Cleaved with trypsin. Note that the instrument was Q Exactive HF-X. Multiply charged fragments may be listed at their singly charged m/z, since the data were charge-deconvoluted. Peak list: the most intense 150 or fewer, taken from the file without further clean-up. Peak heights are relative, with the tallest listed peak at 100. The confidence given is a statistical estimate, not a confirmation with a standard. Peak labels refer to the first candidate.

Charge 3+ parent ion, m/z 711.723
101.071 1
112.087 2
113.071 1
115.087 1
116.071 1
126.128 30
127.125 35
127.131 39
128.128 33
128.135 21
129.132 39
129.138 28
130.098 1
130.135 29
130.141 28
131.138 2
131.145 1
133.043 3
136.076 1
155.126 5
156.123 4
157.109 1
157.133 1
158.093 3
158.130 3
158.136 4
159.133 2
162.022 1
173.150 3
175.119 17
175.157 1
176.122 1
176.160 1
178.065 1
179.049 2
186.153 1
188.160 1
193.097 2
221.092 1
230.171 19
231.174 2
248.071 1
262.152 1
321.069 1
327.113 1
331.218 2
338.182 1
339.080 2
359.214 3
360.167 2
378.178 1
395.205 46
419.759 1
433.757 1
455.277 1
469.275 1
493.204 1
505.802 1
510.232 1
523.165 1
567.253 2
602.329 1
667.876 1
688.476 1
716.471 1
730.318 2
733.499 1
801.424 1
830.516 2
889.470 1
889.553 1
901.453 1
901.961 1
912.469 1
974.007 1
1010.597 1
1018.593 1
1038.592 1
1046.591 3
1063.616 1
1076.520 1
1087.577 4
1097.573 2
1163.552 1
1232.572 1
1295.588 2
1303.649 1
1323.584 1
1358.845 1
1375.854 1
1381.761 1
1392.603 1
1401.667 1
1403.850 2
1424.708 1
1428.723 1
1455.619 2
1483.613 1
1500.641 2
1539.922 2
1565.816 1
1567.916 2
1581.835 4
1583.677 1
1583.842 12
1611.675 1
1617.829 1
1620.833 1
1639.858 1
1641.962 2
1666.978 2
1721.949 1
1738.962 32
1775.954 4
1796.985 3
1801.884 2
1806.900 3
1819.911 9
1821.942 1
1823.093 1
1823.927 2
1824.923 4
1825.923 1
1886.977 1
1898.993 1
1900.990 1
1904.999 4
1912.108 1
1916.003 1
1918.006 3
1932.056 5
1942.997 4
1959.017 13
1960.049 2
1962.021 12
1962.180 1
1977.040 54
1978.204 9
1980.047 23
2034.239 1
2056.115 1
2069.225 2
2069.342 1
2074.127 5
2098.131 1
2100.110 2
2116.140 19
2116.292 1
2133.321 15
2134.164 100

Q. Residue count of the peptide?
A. It has 12 residues.

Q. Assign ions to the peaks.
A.
mz,ion
112.087,immonium R-NH3
126.128,tag reporter
127.125,tag reporter
127.131,tag reporter
128.128,tag reporter
128.135,tag reporter
129.132,tag reporter
129.138,tag reporter
130.135,tag reporter
130.141,tag reporter
131.138,tag reporter
131.145,tag reporter
136.076,immonium Y
157.109,y1-H2O+
158.093,y1-NH3+
175.119,y1+
176.122,y1+ 13C
230.171,intact tag
231.174,intact tag 13C
331.218,a1+
338.182,y2+
359.214,b1+
378.178,y3-NH3+
395.205,y3+
493.204,y4-NH3+
510.232,y4+
567.253,y5+
688.476,a2+
716.471,b2+
730.318,y6+
830.516,b3+
1018.593,a5+
1046.591,b5+
1087.577,y7+
1303.649,y9+
1375.854,a6+
1403.850,b6+
1721.949,b9-NH3+
1738.962,b9+

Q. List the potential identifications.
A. (tmt)-EK(tmt)NSEK(tmt)YGDGYR
Chance of being right: 99%

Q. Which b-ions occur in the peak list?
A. b1, b2, b3, b5, b6 and b9.

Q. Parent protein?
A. DBIRD complex subunit ZNF326 (ZNF326, Q5BKZ1), residues 298 to 309.

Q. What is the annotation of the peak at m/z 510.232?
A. m/z 510.232, ion y4+, the last 4 residues (DGYR), charge 1+.

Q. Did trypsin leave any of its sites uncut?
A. Missed cleavages: 2; C-terminal to K2 and K6.